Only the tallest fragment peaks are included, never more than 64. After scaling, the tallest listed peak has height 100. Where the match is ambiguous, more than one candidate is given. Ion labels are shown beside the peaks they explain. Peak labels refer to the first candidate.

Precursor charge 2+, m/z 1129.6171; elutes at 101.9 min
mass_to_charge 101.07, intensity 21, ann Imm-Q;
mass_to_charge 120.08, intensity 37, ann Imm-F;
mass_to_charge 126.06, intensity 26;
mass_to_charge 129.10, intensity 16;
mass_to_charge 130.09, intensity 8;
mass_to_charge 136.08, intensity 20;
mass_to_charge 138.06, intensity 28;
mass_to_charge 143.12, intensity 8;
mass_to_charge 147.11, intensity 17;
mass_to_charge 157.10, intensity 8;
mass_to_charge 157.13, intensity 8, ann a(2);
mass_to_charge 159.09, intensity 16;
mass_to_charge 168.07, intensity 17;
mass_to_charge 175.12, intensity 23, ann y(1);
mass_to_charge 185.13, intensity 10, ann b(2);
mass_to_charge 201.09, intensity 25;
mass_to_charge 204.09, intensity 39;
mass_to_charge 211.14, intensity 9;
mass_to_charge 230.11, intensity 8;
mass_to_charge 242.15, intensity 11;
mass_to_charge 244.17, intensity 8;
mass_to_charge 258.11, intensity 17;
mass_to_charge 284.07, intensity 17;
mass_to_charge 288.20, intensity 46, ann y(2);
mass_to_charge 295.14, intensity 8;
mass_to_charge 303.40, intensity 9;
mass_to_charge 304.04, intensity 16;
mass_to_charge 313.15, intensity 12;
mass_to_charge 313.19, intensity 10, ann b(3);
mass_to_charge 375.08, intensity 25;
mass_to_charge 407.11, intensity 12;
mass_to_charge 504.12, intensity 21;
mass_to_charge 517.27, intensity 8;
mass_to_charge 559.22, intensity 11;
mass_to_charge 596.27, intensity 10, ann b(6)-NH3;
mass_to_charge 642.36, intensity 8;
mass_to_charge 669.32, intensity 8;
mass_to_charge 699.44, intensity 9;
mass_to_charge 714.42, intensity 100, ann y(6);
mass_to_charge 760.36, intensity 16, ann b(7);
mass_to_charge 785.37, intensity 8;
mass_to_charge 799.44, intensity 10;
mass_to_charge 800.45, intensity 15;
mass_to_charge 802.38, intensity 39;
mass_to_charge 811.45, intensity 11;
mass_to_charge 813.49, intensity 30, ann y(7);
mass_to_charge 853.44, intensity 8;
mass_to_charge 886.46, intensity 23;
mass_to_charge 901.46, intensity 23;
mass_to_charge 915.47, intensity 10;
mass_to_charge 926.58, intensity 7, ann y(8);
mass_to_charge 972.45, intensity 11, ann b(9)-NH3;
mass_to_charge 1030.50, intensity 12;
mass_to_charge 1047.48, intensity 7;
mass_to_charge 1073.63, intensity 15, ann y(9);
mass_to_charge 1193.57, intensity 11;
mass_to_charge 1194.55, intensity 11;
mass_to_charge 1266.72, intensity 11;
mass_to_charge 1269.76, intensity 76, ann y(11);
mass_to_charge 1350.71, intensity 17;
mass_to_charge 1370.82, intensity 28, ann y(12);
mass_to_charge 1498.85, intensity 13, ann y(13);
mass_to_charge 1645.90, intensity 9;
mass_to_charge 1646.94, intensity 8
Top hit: ALQEGNFQTPVFIVPLTDLR [0.99]
Modifications: none
Calculated mass: 2257.2107 Da
Mass error: +4.0 ppm
Cleavages seen: 11 of 19
Taxon: Mus musculus
Residues the ladder does not order: A1-L2, E4-F7, P10-V11, P15-D18

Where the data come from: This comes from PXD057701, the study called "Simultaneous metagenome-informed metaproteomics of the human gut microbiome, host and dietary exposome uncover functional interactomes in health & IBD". Species in the dataset: Homo sapiens and Mus musculus. Enzyme used for proteolysis: trypsin. The fragments were produced by HCD.